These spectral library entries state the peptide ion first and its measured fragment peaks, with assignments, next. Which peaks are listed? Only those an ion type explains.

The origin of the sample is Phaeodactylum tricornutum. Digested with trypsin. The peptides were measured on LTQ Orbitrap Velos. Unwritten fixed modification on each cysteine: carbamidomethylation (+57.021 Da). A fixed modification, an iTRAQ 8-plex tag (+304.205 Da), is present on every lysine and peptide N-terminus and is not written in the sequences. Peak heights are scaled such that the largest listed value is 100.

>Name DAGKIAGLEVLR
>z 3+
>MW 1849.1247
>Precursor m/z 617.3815
175.12, 27% = y1+;
305.21, 10% = tag ion;
387.27, 7% = y3+;
420.24, 32% = b1+;
490.80, 15% = b4++;
547.34, 12% = b5++;
582.86, 10% = b6++;
611.37, 11% = b7++;
667.91, 7% = b8++;
680.43, 9% = y10++;
686.42, 14% = y6+;
715.95, 28% = y11++;
732.43, 21% = b9++;
757.46, 24% = y7+;
772.97, 6% = b10-H2O++;
773.47, 100% = b10-NH3++;
781.96, 8% = b10++;
870.54, 12% = y8+
Estimated probability: 99%

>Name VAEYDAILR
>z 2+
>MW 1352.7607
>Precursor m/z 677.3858
136.07, 23% = Imm-Y;
158.09, 14% = y1-NH3+;
175.12, 95% = y1+;
271.18, 28% = y2-NH3+;
279.10, 11% = int YD;
288.20, 12% = y2+;
300.15, 11% = int DAI;
350.13, 10% = int YDA;
376.28, 12% = a1+;
401.29, 8% = y3+;
404.28, 56% = b1+;
472.32, 100% = y4+;
475.32, 13% = b2+;
479.18, 12% = int AEYD;
587.35, 17% = y5+;
604.36, 21% = b3+;
750.41, 27% = y6+;
879.46, 14% = y7+;
882.45, 30% = b5+;
950.49, 59% = y8+;
953.48, 22% = b6+
Estimated probability: 99%

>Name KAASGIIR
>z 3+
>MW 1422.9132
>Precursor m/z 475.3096
175.12, 37% = y1+;
271.18, 9% = y2-NH3+;
305.21, 5% = tag ion;
369.26, 48% = b1++;
404.77, 16% = b2++;
440.29, 11% = b3++;
458.31, 6% = y4+;
512.32, 36% = b5++;
545.34, 17% = y5+;
559.86, 7% = b6-H2O++;
560.36, 100% = b6-NH3++;
568.86, 29% = b6++;
616.38, 21% = y6+;
687.41, 49% = y7+;
1119.71, 10% = b6-NH3+
Estimated probability: 99%

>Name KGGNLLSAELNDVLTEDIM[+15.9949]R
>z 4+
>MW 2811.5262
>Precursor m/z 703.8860
230.08, 6% = int ND;
343.16, 8% = int LND;
435.24, 6% = y3+;
483.30, 5% = b4++;
539.84, 15% = b5++;
550.27, 10% = y4+;
596.38, 33% = b6++;
615.31, 6% = y5-CH4SO+;
630.90, 9% = b7-H2O++;
639.90, 17% = b7++;
666.41, 9% = b8-H2O++;
675.42, 30% = b8++;
679.31, 17% = y5+;
716.36, 19% = y6-CH4SO+;
739.94, 100% = b9++;
780.35, 49% = y6+;
796.48, 25% = b10++;
829.44, 21% = y7-CH4SO+;
853.51, 9% = b11++;
893.44, 52% = y7+;
902.51, 12% = b12-NH3++;
911.02, 73% = b12++;
960.55, 13% = b13++;
992.50, 6% = y8+;
1123.62, 6% = b16-NH3++;
1221.58, 6% = y10+
Estimated probability: 99%

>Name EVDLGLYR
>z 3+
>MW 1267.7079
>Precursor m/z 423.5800
102.06, 4% = Imm-E;
136.08, 3% = Imm-Y;
175.12, 6% = y1+;
201.12, 11% = int DL-CO;
215.10, 12% = int VD;
229.12, 4% = int DL;
305.21, 9% = tag ion;
311.19, 5% = y5++;
321.15, 3% = y2-NH3+;
338.18, 16% = y2+;
433.26, 3% = y3-H2O+;
434.25, 70% = b1+;
508.29, 100% = y4+;
533.32, 17% = b2+;
621.37, 26% = y5+;
630.33, 4% = b3-H2O+;
648.35, 74% = b3+;
736.40, 29% = y6+;
800.44, 3% = b5-H2O+;
818.45, 7% = b5+;
835.47, 4% = y7+
Estimated probability: 90%